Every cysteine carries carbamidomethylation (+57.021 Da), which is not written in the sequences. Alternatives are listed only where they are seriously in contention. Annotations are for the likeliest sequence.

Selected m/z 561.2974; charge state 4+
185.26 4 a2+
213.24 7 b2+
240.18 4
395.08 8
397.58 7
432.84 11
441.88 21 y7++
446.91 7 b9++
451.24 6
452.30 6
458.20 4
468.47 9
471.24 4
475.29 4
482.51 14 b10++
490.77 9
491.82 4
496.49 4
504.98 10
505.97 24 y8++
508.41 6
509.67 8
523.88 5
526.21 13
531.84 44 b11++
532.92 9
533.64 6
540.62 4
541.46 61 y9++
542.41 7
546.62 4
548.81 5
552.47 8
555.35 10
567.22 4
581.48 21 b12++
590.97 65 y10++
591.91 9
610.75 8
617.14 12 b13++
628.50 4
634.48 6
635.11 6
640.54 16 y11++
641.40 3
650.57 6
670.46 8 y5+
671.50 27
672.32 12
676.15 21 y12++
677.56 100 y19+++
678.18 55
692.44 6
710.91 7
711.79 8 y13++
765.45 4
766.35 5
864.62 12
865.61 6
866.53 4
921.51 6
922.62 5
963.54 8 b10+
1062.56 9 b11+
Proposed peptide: LVEAGHDVAAVVAQPDRPNQR
Probability: 99%
Modifications: none; Monoisotopic mass: 2241.1614 Da; Precursor error: -0.4 ppm; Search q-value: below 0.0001; From protein: Methionyl-tRNA formyltransferase (fmt, A0ABT5ULJ6); Order taken from the database: L1-V2, E3-V8, P15-D16, R17-R21

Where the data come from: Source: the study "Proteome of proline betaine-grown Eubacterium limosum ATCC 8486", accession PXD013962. The sample analysed here came from Eubacterium limosum. Experimental condition: strain: ATCC 8486; material: cells; medium: defined medium with 50 mM proline betaine; treatment: growth substrate proline betaine. The peptides result from digestion with trypsin. Instrument for these spectra: Orbitrap Fusion. Fragment tolerance: 0.5 m/z.